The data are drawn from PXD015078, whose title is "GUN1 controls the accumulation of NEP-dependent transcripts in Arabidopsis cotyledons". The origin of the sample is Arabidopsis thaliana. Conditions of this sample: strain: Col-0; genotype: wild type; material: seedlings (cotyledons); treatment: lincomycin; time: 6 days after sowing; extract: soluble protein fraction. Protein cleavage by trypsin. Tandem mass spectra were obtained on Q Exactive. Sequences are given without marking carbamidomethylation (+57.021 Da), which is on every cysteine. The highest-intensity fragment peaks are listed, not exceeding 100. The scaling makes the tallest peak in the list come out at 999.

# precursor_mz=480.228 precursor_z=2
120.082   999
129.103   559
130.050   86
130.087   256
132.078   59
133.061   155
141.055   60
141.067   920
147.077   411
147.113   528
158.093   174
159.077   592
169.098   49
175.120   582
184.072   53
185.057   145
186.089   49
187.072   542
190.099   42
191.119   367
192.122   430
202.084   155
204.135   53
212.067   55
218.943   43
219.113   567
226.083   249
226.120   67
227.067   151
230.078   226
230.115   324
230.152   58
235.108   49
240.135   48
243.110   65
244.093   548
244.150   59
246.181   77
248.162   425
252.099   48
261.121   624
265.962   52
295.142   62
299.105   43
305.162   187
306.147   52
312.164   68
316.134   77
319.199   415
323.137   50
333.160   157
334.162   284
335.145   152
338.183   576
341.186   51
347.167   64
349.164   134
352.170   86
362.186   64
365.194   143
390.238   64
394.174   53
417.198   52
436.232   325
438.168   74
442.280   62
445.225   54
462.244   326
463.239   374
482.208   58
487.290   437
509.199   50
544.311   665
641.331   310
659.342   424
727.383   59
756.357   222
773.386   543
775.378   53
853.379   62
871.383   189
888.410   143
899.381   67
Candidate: ADNS(+27.99)GPAATK
Confidence in the match: fairly confident
Mods: formylation on S4 | Monoisotopic mass: 958.4356 Da | Share of listed intensity explained: 36% | Protein: Small ribosomal subunit protein RACK1z (RACK1A, O24456) | Residues: 283-292 | Observed mass: 958.441 Da
Fragment annotation: y1-H2O (129.103); y1-NH3 (130.087); y1 (147.113); a2 (159.077); b2 (187.072); int GPA (226.120); y2-H2O (230.152); int PAA (240.135); y5 2+ (244.150); y2 (248.162); y3 (319.199); int PAAT (341.186); y4 (390.238); y5 (487.290); y6 (544.311); y7-H2O (641.331); y7 (659.342); y8-NH3 (756.357); y8 (773.386); y9-NH3 (871.383); y9 (888.410)